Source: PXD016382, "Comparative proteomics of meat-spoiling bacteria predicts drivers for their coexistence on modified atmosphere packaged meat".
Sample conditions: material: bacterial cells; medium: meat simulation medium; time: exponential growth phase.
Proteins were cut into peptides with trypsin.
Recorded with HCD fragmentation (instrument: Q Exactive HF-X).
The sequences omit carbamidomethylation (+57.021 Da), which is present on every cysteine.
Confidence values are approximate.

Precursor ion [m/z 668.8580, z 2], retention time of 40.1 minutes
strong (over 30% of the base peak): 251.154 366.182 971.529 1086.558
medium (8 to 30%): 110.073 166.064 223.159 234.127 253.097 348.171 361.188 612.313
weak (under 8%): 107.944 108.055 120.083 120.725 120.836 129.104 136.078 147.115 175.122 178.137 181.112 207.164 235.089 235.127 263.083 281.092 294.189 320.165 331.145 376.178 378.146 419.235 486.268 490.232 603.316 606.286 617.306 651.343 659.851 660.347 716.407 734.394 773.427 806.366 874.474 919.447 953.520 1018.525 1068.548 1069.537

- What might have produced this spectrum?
  LHDPTGIIEGER
Reliability: confident, 99%

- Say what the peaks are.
  y1 = 175.122 | y3 = 361.188 | y4 = 490.232 | y5 = 603.316 | y6 = 716.407 | y7 = 773.427 | y8 = 874.474 | y9 = 971.529 | y9++ = 486.268 | y10 = 1086.558 | y11++ = 612.313 | b2 = 251.154 | b3 = 366.182 | b7 = 734.394 | y9-H2O = 953.520 | y10-H2O = 1068.548 | y10-NH3 = 1069.537 | b3-H2O = 348.171 | a2 = 223.159 | prec-H2O++ = 659.851 | prec-NH3++ = 660.347 | internal HD = 253.097 | H immonium = 110.073

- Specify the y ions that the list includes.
  y1, y3, y4, y5, y6, y7, y8, y9, y10 and y11.

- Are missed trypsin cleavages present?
  No missed cleavages.

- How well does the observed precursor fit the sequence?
  m/z (calc) = 668.8464; error = +17.3 ppm.